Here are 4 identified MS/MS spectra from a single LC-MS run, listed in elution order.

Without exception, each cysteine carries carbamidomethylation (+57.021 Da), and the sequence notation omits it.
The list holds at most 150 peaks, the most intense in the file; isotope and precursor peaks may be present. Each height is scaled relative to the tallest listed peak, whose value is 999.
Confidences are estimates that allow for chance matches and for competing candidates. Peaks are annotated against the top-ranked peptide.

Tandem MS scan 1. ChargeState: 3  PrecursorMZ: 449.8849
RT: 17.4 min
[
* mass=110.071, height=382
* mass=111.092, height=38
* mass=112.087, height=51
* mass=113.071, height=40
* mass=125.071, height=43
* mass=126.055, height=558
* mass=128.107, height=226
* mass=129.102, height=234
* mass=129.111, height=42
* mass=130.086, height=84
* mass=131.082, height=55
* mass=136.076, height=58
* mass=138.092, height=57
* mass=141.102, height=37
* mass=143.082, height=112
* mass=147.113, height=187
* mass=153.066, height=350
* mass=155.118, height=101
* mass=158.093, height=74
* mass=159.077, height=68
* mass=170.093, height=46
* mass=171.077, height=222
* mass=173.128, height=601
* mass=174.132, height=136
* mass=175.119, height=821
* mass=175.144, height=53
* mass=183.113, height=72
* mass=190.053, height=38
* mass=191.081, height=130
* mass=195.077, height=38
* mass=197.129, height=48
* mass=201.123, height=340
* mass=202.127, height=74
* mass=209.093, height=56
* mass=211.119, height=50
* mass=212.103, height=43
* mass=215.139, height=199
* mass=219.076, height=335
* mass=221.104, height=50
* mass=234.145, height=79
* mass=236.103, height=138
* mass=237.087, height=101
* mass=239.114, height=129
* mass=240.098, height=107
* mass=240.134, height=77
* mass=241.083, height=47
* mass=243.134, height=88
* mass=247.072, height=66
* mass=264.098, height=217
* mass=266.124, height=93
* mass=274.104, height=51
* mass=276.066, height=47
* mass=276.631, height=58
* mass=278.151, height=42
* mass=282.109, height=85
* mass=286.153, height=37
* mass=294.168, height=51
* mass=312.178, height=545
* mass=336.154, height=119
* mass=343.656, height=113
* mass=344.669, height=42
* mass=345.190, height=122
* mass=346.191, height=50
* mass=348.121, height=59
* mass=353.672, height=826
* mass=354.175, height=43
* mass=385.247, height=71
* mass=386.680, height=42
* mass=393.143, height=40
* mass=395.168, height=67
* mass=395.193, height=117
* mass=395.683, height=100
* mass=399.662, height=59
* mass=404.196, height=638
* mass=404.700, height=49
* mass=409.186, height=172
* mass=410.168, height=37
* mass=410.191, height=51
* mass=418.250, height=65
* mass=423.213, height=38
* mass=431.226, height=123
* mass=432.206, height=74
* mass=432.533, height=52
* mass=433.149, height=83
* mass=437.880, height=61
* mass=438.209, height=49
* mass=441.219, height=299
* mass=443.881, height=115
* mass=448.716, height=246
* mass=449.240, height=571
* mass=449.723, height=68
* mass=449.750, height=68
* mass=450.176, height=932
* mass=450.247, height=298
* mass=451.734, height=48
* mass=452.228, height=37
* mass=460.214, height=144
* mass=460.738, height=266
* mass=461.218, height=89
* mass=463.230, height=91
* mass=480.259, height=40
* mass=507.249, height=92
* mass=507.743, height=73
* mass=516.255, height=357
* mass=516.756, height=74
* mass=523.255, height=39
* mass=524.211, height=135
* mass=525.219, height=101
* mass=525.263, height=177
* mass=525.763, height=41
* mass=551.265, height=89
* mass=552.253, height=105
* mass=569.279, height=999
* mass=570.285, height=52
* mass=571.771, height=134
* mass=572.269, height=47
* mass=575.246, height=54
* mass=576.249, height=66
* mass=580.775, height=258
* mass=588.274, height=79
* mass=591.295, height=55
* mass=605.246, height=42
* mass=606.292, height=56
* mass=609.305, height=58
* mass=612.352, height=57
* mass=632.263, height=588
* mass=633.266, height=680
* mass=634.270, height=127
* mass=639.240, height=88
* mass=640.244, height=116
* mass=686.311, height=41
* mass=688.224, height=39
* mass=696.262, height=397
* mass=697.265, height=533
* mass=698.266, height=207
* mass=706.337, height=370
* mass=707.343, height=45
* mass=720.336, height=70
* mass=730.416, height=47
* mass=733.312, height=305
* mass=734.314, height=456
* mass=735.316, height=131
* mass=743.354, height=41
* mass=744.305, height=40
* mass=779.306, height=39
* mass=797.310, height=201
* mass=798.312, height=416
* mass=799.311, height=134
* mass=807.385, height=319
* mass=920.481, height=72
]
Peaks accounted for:
mz,ion
569.279,y4
353.672,y5++
175.119,y1
404.196,y6++
312.178,y2
110.071,H immonium
706.337,y5
516.255,y8-H2O++
807.385,y6
441.219,y3
460.738,y7++
580.775,y9-NH3++
171.077,b1
525.263,y8++
395.193,y6-H2O++
443.881,p-H2O+++
143.082,a1
552.253,y4-NH3
395.683,y6-NH3++
551.265,y4-H2O
282.109,b2-NH3
516.756,y8-H2O++ isotope
158.093,y1-NH3
395.168,int. HQE
276.631,y4-NH3++
570.285,y4 isotope
294.168,y2-H2O
112.087,R-NH3 immonium
404.700,y6++ isotope
451.734,y7-H2O++
707.343,y5 isotope
354.175,y5++ isotope
344.669,y5-H2O++
525.763,y8++ isotope
480.259,int. LTHQ
523.255,b4-H2O
423.213,y3-H2O
410.168,b3-H2O
452.228,y7-NH3++
Putative peptide: (+42.01)-QQELTHQEHR (very high, 99%)
Order not shown by the fragments: none

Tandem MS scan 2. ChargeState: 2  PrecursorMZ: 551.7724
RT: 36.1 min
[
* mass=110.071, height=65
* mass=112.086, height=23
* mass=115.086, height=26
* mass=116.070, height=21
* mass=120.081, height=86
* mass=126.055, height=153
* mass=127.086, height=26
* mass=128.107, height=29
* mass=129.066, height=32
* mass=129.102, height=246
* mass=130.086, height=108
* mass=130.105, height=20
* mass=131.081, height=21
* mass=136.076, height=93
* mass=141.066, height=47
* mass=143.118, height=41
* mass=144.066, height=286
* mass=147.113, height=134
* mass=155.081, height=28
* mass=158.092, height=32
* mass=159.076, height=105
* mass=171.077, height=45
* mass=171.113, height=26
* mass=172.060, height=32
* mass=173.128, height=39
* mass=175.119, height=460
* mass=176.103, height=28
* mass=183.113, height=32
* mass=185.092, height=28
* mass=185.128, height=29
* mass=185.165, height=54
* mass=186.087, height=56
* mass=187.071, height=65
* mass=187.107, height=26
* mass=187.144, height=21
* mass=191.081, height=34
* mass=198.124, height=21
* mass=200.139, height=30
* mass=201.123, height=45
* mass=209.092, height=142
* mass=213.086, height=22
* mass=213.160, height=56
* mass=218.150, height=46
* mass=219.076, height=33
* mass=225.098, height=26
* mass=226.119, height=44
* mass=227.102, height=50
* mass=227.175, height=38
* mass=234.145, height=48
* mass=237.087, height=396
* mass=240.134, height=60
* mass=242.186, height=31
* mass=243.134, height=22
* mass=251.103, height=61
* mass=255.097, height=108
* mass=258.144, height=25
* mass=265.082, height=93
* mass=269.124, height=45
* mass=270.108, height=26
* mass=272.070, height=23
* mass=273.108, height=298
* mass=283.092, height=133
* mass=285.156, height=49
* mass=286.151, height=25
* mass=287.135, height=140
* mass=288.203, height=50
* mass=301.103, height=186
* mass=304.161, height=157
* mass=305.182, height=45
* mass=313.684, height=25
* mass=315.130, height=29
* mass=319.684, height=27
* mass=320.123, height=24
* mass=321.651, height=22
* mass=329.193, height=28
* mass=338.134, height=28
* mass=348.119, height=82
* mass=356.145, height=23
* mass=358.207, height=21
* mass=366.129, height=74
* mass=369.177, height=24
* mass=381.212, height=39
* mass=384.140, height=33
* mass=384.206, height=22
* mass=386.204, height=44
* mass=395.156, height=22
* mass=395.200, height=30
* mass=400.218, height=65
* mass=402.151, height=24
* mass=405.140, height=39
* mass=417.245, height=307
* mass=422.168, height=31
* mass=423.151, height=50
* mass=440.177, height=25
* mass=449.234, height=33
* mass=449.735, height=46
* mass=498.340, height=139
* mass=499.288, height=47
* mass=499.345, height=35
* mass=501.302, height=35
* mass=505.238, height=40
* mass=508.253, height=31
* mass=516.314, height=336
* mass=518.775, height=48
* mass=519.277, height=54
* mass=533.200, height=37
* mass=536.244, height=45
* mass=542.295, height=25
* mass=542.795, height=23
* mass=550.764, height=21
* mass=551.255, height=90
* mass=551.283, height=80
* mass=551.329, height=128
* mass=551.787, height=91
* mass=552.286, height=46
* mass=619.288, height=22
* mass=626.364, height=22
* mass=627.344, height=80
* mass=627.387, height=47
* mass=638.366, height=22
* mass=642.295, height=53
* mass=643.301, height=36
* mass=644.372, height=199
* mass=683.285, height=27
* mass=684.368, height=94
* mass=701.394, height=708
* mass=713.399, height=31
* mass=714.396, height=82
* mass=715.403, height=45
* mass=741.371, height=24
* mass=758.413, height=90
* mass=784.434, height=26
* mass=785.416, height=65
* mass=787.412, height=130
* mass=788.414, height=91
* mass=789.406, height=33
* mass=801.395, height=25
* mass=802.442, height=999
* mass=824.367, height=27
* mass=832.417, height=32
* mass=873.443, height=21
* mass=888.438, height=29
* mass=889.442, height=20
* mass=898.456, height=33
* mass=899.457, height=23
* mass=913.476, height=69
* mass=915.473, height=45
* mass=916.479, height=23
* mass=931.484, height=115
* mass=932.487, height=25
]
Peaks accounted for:
mz,ion
802.442,y7
701.394,y6
175.119,y1
516.314,y4
417.245,y3
273.108,a2
144.066,a1
644.372,y5
301.103,b2
304.161,y2
287.135,y2-NH3
283.092,b2-H2O
931.484,y8
159.076,int. TG
684.368,y6-NH3
627.344,y5-NH3
913.476,y8-H2O
785.416,y7-NH3
400.218,y3-NH3
213.160,int. VL
186.087,int. GQ
185.165,int. VL-CO
285.156,int. GQV
499.288,y4-NH3
141.066,int. TG-H2O
386.204,int. TGQV
384.140,b3-H2O
158.092,y1-NH3
172.060,b1
784.434,y7-H2O
286.151,y2-H2O
313.684,y5-H2O++
932.487,y8 isotope
402.151,b3
112.086,R-NH3 immonium
243.134,int. LE
626.364,y5-H2O
131.081,int. TG-CO
Putative peptide: (+42.01)-EETGQVLER (very high, 99%)
Order not shown by the fragments: none

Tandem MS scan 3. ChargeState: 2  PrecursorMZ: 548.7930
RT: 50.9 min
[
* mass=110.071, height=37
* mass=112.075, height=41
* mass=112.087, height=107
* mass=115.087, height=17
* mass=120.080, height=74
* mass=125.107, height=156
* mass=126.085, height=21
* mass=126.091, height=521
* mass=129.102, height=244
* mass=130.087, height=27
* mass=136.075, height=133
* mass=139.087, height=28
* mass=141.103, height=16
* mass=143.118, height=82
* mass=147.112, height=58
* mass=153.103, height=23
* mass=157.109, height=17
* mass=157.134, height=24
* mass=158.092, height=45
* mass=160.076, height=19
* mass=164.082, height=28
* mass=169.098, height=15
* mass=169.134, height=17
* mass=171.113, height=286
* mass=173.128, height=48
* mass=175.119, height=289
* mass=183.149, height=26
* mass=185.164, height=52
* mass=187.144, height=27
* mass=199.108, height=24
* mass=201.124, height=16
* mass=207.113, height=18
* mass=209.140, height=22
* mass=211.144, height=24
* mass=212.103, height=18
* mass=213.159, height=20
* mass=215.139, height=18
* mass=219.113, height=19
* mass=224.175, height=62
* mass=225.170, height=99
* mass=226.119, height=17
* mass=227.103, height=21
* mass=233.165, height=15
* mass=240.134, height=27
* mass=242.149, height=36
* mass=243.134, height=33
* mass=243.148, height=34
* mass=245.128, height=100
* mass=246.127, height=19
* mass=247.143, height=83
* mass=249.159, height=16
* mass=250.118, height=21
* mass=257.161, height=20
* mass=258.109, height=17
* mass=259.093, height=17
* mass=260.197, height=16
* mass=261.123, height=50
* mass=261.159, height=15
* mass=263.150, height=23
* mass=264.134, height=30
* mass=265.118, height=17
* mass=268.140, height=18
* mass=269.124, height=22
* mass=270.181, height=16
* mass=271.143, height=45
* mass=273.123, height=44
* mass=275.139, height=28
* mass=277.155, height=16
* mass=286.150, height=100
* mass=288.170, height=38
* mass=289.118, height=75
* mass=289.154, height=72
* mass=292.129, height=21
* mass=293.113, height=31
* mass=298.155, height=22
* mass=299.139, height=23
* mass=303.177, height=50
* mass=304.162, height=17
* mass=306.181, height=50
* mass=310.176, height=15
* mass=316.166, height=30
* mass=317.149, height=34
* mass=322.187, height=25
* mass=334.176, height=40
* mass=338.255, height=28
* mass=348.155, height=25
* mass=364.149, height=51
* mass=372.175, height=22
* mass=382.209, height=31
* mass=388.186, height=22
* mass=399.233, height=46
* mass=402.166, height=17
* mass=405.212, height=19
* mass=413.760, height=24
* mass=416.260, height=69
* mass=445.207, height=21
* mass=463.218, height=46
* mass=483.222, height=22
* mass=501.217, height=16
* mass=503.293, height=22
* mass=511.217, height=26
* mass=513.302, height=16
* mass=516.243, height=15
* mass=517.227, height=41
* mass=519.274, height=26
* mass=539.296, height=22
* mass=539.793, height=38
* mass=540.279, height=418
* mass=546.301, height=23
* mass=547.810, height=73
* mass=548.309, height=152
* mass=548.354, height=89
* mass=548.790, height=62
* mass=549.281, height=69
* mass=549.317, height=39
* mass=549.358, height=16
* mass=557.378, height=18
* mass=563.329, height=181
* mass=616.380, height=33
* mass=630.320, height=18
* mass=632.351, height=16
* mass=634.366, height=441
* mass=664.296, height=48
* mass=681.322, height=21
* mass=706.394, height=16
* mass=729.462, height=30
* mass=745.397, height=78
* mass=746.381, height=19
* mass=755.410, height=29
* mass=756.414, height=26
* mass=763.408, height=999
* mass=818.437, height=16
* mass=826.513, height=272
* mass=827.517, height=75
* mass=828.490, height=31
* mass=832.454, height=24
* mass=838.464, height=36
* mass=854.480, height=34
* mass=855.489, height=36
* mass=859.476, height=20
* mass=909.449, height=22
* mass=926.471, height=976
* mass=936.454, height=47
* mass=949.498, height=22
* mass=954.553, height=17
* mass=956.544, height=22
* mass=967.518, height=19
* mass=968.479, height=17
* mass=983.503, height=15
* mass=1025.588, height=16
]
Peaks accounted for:
mz,ion
763.408,y6
926.471,y7
634.366,y5
540.279,p-NH3++
175.119,y1
171.113,b1
563.329,y4
136.075,Y immonium
112.087,R-NH3 immonium
286.150,y2-NH3
143.118,a1
745.397,y6-H2O
120.080,F immonium
416.260,y3
548.790,p++
364.149,int. YEA
303.177,y2
306.181,a2
664.296,b5-NH3
399.233,y3-NH3
463.218,b3
158.092,y1-NH3
517.227,b4-NH3
334.176,b2
242.149,int. LQ
317.149,b2-NH3
382.209,y6++
293.113,int. YE
316.166,b2-H2O
511.217,int. YEAF
348.155,int. EAF
546.301,y4-NH3
909.449,y7-NH3
445.207,b3-H2O
681.322,b5
219.113,int. AF
746.381,y6-NH3
265.118,int. YE-CO
157.109,y1-H2O
261.159,int. FL
233.165,int. FL-CO
516.243,b4-H2O
Putative peptide: (+42.01)-KYEAFLQR (very high, 99%)
Order not shown by the fragments: none

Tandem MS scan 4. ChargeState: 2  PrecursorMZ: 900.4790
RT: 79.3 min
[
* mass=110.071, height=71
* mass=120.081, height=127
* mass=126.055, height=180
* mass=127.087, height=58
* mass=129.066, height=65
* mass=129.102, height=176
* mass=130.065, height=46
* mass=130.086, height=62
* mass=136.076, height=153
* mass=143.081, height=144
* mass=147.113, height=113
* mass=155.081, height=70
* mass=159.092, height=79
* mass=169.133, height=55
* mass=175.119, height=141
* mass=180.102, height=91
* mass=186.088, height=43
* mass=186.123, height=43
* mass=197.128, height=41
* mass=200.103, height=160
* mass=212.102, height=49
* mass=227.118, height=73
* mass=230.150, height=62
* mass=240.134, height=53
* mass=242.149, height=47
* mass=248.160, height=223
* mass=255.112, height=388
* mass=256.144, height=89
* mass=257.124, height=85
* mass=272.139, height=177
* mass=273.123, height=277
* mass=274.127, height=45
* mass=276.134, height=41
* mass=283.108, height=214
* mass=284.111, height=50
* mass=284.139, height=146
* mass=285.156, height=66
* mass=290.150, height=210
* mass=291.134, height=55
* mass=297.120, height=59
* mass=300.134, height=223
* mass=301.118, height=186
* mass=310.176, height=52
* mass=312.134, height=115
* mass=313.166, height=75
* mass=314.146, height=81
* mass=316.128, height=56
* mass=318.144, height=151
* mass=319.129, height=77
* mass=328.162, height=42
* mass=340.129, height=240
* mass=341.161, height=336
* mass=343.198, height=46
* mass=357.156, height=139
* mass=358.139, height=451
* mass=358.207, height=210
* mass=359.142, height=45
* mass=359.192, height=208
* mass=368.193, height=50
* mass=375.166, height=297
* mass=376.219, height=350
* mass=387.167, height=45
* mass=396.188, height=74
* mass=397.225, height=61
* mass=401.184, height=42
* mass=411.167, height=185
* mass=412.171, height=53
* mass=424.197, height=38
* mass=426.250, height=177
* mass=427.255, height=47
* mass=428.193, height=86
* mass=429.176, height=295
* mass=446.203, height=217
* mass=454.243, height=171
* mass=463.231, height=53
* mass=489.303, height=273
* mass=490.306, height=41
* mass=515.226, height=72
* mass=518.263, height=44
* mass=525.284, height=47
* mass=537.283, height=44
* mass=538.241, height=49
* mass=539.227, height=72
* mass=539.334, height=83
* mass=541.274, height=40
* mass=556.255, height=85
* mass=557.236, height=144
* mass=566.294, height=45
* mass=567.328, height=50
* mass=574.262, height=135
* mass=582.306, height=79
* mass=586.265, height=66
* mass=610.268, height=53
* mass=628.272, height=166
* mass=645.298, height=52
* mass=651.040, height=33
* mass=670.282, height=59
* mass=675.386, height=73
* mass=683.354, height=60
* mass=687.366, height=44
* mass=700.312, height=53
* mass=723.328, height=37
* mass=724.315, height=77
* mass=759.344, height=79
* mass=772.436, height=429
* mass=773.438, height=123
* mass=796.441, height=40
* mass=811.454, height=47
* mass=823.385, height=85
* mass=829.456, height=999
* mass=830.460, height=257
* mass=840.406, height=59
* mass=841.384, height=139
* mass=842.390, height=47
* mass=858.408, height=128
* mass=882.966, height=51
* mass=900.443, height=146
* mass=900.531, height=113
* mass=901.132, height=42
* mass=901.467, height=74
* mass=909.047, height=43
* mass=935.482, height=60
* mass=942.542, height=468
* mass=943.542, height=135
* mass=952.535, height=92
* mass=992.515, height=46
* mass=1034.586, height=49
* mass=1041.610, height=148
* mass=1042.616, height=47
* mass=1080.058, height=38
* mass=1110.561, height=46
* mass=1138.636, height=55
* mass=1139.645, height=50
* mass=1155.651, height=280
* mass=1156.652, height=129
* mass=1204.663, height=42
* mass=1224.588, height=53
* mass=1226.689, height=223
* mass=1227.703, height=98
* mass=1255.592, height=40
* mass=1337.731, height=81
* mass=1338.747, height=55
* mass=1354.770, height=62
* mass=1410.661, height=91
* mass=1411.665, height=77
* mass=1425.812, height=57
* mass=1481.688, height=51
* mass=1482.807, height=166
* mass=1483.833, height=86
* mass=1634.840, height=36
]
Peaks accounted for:
mz,ion
829.456,y7
942.542,y8
358.139,b3-NH3
772.436,y6
376.219,y3
341.161,int. GPW
375.166,b3
429.176,b4-NH3
1155.651,y10
489.303,y4
830.460,y7 isotope
1226.689,y11
248.160,y2
300.134,b2-H2O
446.203,b4
358.207,y3-H2O
290.150,a2
359.192,y3-NH3
301.118,b2-NH3
129.102,y1-H2O
454.243,int. IGPW
628.272,b6-NH3
1482.807,y14
200.103,int. AQ
318.144,b2
1041.610,y9
284.139,int. PW
143.081,a1
557.236,b5-NH3
357.156,b3-H2O
841.384,b8-NH3
943.542,y8 isotope
574.262,b5
1156.652,y10 isotope
858.408,b8
120.081,F immonium
773.438,y6 isotope
147.113,y1
1227.703,y11 isotope
256.144,int. PW-CO
428.193,b4-H2O
257.124,int. GAQ
556.255,b5-H2O
314.146,int. QAN
1337.731,y12-NH3
159.092,W immonium
759.344,b7
675.386,y5
155.081,int. GP
285.156,int. ANV
129.066,int. GA
230.150,y2-H2O
130.086,y1-NH3
397.225,int. PWI
840.406,b8-H2O
127.087,int. GP-CO
645.298,b6
242.149,int. IQ
1042.616,y9 isotope
525.284,int. PWIQ
842.390,b8-NH3 isotope
343.198,int. IQT
359.142,b3-NH3 isotope
186.088,int. AN
328.162,int. GAQA
490.306,y4 isotope
276.134,int. FGA
Putative peptide: (+42.01)-QFGAQANVIGPWIQTK (very high, 99%)
Order not shown by the fragments: Q1-F2

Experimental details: The sample was taken from Homo sapiens. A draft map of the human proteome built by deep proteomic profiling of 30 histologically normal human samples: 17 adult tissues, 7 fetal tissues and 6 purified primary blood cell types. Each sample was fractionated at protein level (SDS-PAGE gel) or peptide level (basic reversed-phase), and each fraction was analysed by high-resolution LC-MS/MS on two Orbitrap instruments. Sample details: clinical group: histologically normal; time: adult; material: rectum; extract: SDS-PAGE gel protein fractionation; method: gel fractionation, LTQ Orbitrap Elite; fraction: 11. Cleavage enzyme: trypsin. Precursor fragmentation: HCD.